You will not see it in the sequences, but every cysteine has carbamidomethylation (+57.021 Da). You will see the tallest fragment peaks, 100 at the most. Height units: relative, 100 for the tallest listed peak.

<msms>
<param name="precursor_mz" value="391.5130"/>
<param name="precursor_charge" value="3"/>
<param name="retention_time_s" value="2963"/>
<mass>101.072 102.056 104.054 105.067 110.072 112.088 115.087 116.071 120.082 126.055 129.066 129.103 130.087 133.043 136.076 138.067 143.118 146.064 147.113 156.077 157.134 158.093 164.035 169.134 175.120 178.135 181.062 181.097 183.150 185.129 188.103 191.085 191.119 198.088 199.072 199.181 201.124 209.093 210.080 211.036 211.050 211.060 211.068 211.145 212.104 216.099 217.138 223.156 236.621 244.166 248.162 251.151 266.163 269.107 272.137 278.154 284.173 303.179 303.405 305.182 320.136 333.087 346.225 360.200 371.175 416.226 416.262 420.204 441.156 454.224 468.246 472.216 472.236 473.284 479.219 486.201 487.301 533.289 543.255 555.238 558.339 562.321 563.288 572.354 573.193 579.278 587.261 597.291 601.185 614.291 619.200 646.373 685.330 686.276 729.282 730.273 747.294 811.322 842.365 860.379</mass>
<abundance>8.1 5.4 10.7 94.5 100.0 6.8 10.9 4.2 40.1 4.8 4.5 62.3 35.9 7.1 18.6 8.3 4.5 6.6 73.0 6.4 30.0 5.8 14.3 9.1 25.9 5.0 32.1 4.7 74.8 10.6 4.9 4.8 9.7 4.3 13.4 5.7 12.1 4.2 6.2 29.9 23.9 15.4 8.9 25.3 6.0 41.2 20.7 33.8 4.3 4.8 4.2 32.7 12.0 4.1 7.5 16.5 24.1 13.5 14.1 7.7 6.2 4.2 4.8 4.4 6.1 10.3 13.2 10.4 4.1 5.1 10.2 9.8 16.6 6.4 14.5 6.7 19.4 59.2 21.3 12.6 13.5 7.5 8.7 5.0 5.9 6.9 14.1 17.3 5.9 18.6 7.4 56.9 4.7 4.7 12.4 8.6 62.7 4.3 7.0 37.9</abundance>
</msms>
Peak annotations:
147.11: y1 +K
284.17: y2 +H
472.24: y4 +GM
236.62: y4^2
587.26: y5 +D
747.29: y6 +C
860.38: y7 +L
479.22: y8^2 +P
216.10: b2 +SQ
129.10: y1-H2O
130.09: y1-NH3
266.16: y2-H2O
454.22: y4-H2O
729.28: y6-H2O
730.27: y6-NH3
842.37: y7-H2O
198.09: b2-H2O
199.07: b2-NH3
188.10: a2
333.09: internal CDG
371.18: internal PLC
441.16: internal DGMH
486.20: internal PLCD
101.07: imm Q
104.05: imm M
110.07: imm H
133.04: imm C(cam)
Leading candidate: SQPLCDGMHK 99%
Calculated monoisotopic mass: 1171.5114 Da
Precursor mass error: +4.9 ppm
Intensity explained: 35%
Cleavages seen: 7 of 9
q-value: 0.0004
Source protein: RE40412p (Dmel\CG3420, Q8SYQ8)
Position in protein: 78-87
Protein's organism: Drosophila melanogaster
Order taken from the database: S1-Q2, G7-M8

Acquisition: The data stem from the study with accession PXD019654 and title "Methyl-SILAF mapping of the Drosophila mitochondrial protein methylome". Species: Drosophila melanogaster. Digest: trypsin. Peptides were fragmented with HCD.